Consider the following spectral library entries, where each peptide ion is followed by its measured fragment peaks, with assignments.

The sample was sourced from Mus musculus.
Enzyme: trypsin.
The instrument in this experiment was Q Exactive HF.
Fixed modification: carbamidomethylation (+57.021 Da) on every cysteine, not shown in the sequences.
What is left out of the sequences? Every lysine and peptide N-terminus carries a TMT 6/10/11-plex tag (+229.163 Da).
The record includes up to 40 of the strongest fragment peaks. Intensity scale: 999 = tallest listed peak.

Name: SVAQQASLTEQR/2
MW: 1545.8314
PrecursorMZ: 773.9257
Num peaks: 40
101.071 137 Imm-Q
112.087 94 Imm-R-NH3
158.093 131 y1-NH3
175.119 549 y1
188.160 115
230.170 999 whole tag
240.098 101
269.125 147
286.151 211 y2-NH3
289.207 246 a1
303.178 680 y2
308.187 88
317.202 747 b1
372.216 109
380.156 102
388.276 285 a2
416.271 442 b2
487.309 463 b3
504.335 107
533.269 87 y4
587.373 104 a4
615.367 423 b4
632.394 103
715.432 96 a5
733.385 119 y6
743.427 324 b5
757.417 91
804.422 158 y7
814.465 240 b6
883.487 124 b7-H2O
901.495 244 b7
932.482 99 y8
1060.539 119 y9
1131.577 279 y10
1230.645 125 y11
1317.677 138
1372.698 102
1388.715 150
1389.715 390
1392.723 281
Estimated probability: 0.99

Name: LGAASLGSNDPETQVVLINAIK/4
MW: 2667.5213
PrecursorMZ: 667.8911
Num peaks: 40
110.072 270
120.081 66
199.108 85 int. PE-CO
199.181 68
227.103 190 int. PE
228.135 73 int. QV
230.114 115 int. TQ
230.171 484 whole tag
310.140 155 int. PET-H2O
328.150 118 int. PET
329.182 68 int. TQV
343.255 97 b1
376.276 999 y1
400.276 96 b2
438.199 89
456.209 164 int. PETQ
471.314 261 b3
489.361 546 y2
513.335 167
542.351 411 b4
555.278 136 int. PETQV
560.398 286 y3
584.373 126
601.388 120 a5
611.373 351 b5-H2O
629.383 700 b5
654.351 65 int. PETQVV
657.414 76 y4-NH3
674.441 455 y4
714.474 75 a6
724.457 93 b6-H2O
742.467 205 b6
787.527 153 y5
790.401 139
799.489 170 b7
886.521 71 b8
900.608 112 y6
1097.578 70 b10-H2O
1098.573 75 b10-NH3
1115.591 237 b10
Estimated probability: 0.99

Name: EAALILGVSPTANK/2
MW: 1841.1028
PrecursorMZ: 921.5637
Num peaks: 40
101.072 29
110.072 142
112.076 29
120.081 132
136.076 52
173.150 39
175.119 153
175.157 38
176.160 47
186.153 50
188.160 80
230.171 999 whole tag
248.181 58
304.162 164
313.244 28
315.260 84
331.219 65 a1
343.255 127
359.213 146 b1
376.276 232 y1
402.256 49 a2
421.256 96
430.251 165 b2
473.294 76 a3
490.320 78 y2
501.288 376 b3
549.287 32
561.357 57 y3
572.363 28
586.378 62 a4
614.373 373 b4
701.405 40
727.457 176 b5
759.459 141 y5
788.438 48
840.542 55 b6
846.492 79 y6
897.564 74 b7
1002.591 48
1115.670 34 y9
Estimated probability: 0.99

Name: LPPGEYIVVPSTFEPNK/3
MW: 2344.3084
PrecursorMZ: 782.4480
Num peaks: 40
102.056 41 Imm-E
120.081 128 Imm-F
136.076 728 Imm-Y
167.082 74 int. PS-H2O
185.093 57 int. PS
221.129 59 int. TF-CO
230.171 436 whole tag
249.124 50 int. TF
268.129 145 int. PST-H2O
286.140 60 int. PST
294.190 44 y3^2
315.260 72 a1
343.255 277 b1
353.183 37
362.216 88
376.276 258 y1
381.177 145 int. PPGE
440.308 57 b2
443.747 47
490.320 140 y2
516.246 101
544.241 221 int. PPGEY
570.346 38 y3-NH3
587.373 999 y3
594.382 60 b4
629.331 108
657.326 151 int. PPGEYI
698.405 94 y4-H2O
716.416 112 y4
723.426 840 b5
728.401 62
756.394 117
855.462 44
858.494 107 a6
863.484 85 y5
886.489 867 b6
971.580 61 a7
999.574 217 b7
1098.642 99 b8
1148.617 187 y8
Estimated probability: 0.99

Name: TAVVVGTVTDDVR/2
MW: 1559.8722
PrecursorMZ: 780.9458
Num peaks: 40
142.098 51
158.093 64 y1-NH3
173.150 29
175.119 311 y1
176.160 44
188.160 31
230.170 270 whole tag
239.150 27
240.134 36
257.161 69 y2-NH3
274.188 999 y2
287.191 47
303.223 88 a1
331.218 162 b1
332.109 43 int. TDD
358.228 29
359.213 68
374.260 69 a2
389.215 149 y3
402.255 347 b2
431.177 34 int. VTDD
472.297 32
473.329 83 a3
501.324 385 b3
572.398 26 a4
600.393 308 b4
699.461 115 b5
756.483 76 b6
829.534 26 a7
839.523 47 b7-H2O
857.528 62 b7
862.429 59 y8
961.497 56 y9
1060.565 61 y10
1159.631 25 y11
1230.670 42 y12
1331.704 27
1402.748 29
1403.758 81
1406.761 36
Estimated probability: 0.99

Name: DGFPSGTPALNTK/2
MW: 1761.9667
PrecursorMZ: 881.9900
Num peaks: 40
102.056 41
110.072 134
136.076 58
156.102 64
169.097 56 int. PA
173.150 54
175.119 150
175.157 42
176.160 69
186.153 45
188.160 98
199.108 40 int. TP
227.103 48
230.171 999 whole tag
247.197 60
248.181 47
273.213 100
345.198 286 b1
374.225 59 a2
376.276 337 y1
402.219 338 b2
430.287 73
459.242 42
477.324 184 y2
521.293 497 a3
549.288 366 b3
564.356 67
591.367 163 y3
659.386 77
704.451 98 y4
733.373 49 b5
790.396 75 b6
863.448 97 a7
872.542 276 y6
873.424 44 b7-H2O
891.443 125 b7
903.538 62
1030.614 45 y8
1059.530 58 b9
1214.697 106 y10
Estimated probability: 0.99